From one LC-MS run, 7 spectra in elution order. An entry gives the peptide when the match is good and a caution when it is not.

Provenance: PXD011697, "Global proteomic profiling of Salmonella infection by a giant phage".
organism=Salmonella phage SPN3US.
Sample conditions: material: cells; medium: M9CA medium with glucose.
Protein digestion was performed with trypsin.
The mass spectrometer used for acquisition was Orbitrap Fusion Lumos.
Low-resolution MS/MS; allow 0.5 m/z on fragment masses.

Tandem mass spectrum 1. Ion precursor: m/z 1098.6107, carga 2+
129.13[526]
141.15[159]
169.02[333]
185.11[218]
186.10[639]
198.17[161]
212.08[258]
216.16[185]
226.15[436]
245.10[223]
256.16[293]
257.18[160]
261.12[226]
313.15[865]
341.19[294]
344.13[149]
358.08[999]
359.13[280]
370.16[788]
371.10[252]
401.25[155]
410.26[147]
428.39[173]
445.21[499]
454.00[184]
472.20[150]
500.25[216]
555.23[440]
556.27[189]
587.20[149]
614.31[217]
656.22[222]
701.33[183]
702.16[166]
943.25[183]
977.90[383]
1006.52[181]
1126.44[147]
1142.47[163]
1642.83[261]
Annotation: y1-H2O (129.13), b2-NH3 (169.02), b2 (186.10), y2 (261.12), y3-NH3 (341.19), y3 (358.08), y3 13C (359.13), b4 (370.16), b4 13C (371.10), y4 (445.21), b5 (555.23), b5 13C (556.27), y6 (587.20), y7 (701.33), y20^2+ (1006.52), y12 (1142.47)
What it could be: {"GKPSK(cam)PFVGVLSAGINAASPNK": "very weak, 30%", "GK(cam)PSKPFVGVLSAGINAASPNK": "very weak, 5%", "something unlisted": "moderate, 65%"}
The peaks do not settle the modification site.
Precursor neutral mass: 2195.207 Da

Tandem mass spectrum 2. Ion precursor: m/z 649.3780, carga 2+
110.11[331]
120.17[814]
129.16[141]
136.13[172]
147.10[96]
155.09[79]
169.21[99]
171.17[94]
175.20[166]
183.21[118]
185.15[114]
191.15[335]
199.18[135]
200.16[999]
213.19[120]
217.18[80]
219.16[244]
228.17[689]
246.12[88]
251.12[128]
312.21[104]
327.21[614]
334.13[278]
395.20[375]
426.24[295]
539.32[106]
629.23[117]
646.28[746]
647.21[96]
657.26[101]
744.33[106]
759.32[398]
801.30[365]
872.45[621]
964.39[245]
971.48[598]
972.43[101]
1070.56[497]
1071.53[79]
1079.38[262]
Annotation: y1 (175.20), a2 (200.16), b2 (228.17), b3 (327.21), b4 (426.24), b5 (539.32), y6-NH3 (629.23), y6 (646.28), y6 13C (647.21), y7 (759.32), y8 (872.45), y9 (971.48), y9 13C (972.43), y10 (1070.56), y10 13C (1071.53)
What it could be: {"NIVVILPSSGE(me)R": "strong, 85%", "something unlisted": "very weak, 15%"}
Chemical formula: C57H100N16O18
Matched intensity: 55%
Precursor neutral mass: 1296.741 Da

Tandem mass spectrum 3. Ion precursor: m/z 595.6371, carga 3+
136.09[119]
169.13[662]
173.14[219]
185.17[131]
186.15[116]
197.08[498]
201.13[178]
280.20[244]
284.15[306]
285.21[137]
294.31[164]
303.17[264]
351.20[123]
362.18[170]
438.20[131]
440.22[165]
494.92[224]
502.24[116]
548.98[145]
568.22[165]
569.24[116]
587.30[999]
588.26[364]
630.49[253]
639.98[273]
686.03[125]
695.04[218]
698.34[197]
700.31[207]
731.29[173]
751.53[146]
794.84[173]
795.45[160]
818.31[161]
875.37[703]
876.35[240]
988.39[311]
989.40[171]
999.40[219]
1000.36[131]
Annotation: imm(Y) (136.09), a2 (169.13), b2 (197.08), b3 (284.15), y3 (303.17), y8^2+ (438.20), y4 (440.22), y9^2+ (494.92), y5 (568.22), y12^2+ (630.49), y13^2+ (695.04), b7 (698.34), y6 (731.29), y14^2+ (751.53), y15^2+ (794.84), y7 (818.31), y8 (875.37), y8 13C (876.35), y9 (988.39), y9 13C (989.40)
What it could be: {"(+26)-VASLEGDVLGSYQHGAR": "strong, 85%", "something unlisted": "very weak, 15%"}
Matched intensity: 55%
Precursor neutral mass: 1783.889 Da

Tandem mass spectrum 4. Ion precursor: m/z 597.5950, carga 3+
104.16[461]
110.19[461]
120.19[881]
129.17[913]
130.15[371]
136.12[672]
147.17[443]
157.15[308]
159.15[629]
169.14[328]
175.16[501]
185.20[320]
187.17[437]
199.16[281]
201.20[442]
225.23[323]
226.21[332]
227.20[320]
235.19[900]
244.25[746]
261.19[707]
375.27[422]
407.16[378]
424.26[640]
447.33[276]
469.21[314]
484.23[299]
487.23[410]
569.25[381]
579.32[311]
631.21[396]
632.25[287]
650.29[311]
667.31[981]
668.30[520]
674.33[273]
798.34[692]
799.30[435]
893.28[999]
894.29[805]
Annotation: imm(M) (104.16), imm(H) (110.19), imm(F) (120.19), y1-H2O (129.17), imm(Y) (136.12), y1 (147.17), imm(W) (159.15), a2 (235.19), b4^2+ (244.25), y2 (261.19), y3 (424.26), b7^2+ (447.33), b4-H2O (469.21), b4 (487.23), b5 (650.29), y5 (667.31), y5 13C (668.30), y6 (798.34), y6 13C (799.30), b7 (893.28)
What it could be: {"DFSHYQDVMGWYNK with an M+1 precursor": "very strong, 99%"}
Chemical formula: C82H108N20O24S
Matched intensity: 62%
Precursor neutral mass: 1789.763 Da (M+1 peak)

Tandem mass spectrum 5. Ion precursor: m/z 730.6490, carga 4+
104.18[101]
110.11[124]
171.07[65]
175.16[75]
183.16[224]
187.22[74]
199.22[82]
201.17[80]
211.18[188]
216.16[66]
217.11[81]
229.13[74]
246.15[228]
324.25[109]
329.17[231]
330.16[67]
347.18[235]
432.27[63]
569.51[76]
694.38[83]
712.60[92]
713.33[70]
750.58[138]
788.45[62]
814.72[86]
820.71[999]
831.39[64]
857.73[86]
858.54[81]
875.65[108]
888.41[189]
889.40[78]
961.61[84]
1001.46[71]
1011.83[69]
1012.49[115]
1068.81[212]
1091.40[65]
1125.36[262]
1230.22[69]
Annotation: imm(M) (104.18), imm(H) (110.11), y1 (175.16), y4^2+ (217.11), b2-NH3 (229.13), b2 (246.15), b3-H2O (329.17), b3 (347.18), y4 (432.27), y6 (694.38), y21^3+ (750.58), y23^3+ (820.71), y7 (831.39), y16^2+ (875.65), y8 (888.41), y8 13C (889.40), y18^2+ (961.61), y9 (1001.46), y19^2+ (1012.49), y20^2+ (1068.81), y21^2+ (1125.36), y23^2+ (1230.22)
What it could be: {"MNTLPIILTGDRPTGSLHLGHYVGSLR with an M+1 precursor": "very strong, 99%"}
Chemical formula: C129H212N38O37S
Matched intensity: 69%
Precursor neutral mass: 2918.567 Da (M+1 peak)

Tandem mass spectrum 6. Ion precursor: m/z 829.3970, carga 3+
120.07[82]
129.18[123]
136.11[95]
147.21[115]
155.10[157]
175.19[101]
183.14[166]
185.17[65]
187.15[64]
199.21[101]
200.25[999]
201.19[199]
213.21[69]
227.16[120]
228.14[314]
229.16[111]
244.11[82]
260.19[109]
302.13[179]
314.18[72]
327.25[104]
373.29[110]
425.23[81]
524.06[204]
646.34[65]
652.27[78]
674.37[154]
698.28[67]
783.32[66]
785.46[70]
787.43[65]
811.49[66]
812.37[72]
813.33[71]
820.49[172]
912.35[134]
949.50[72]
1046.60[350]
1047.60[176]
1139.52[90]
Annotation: imm(F) (120.07), y1-H2O (129.18), y1 (147.21), y3^2+ (187.15), a2 (200.25), b2 (228.14), y2 (260.19), b3 (327.25), y3 (373.29), b4-NH3 (425.23), y9^2+ (524.06), y12^2+ (674.37), y7 (820.49), y8 (949.50), y9 (1046.60), y9 13C (1047.60), b10 (1139.52)
What it could be: {"NIVDGN(deam)HQMEPGM(ox)PESFNVLLK": "weak, 50%", "NIVDGNHQ(deam)MEPGM(ox)PESFNVLLK": "very weak, 30%", "something unlisted": "very weak, 20%"}
The peaks do not settle the modification site.
Precursor neutral mass: 2485.169 Da

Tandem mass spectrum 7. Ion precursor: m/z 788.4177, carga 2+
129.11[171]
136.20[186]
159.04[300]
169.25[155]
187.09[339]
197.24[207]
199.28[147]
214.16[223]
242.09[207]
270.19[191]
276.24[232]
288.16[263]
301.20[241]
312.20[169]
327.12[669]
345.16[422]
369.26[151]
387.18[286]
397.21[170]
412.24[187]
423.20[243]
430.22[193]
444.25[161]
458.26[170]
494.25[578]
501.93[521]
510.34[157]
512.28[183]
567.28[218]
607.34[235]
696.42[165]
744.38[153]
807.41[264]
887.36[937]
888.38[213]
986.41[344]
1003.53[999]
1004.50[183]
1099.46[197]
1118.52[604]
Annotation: none
What it could be: unidentified
Precursor neutral mass: 1574.821 Da